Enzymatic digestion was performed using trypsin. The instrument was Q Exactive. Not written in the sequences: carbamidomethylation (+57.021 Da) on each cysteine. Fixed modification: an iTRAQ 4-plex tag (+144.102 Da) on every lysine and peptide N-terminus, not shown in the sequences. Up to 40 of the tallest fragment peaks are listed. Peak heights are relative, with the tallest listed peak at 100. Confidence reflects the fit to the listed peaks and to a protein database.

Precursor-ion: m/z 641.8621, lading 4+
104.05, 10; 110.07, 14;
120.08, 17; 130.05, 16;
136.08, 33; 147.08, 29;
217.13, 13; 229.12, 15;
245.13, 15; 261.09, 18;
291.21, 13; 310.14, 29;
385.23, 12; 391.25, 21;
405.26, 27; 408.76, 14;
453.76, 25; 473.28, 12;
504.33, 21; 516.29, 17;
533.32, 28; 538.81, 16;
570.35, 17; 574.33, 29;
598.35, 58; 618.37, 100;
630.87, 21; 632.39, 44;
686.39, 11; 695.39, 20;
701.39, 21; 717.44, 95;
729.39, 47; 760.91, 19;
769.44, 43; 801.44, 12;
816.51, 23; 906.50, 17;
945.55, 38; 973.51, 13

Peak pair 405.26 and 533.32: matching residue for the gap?
The spacing of 128.06 matches glutamine (Q), whose residue mass is 128.06.

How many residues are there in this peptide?
It has 21 residues.

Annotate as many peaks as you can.
291.21 is y1 | 405.26 is y3 | 533.32 is y4 | 632.39 is y5 | 769.44 is y6 | 385.23 is y6(2+) | 906.50 is y7 | 453.76 is y7(2+) | 538.81 is y9(2+) | 574.33 is y10(2+) | 630.87 is y11(2+) | 695.39 is y12(2+) | 760.91 is y13(2+) | 391.25 is b2 | 504.33 is b3 | 618.37 is b4 | 717.44 is b5 | 816.51 is b6 | 945.55 is b7 | 516.29 is y4-NH3 | 686.39 is y12-H2O(2+) | 801.44 is y14-H2O(2+) | 229.12 is internal VE | 261.09 is internal ME | 104.05 is imm(M) | 110.07 is imm(H) | 120.08 is imm(F)

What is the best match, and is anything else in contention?
- VFINVVEVMELAGLHHVQGGK (0.99)

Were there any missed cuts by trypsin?
Count: 0.

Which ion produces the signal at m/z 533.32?
m/z 533.32 is labelled y4, which refers to the last 4 residues (QGGK), charge 1+.

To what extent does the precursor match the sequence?
We calculate m/z 641.8620, so the error is +0.2 ppm.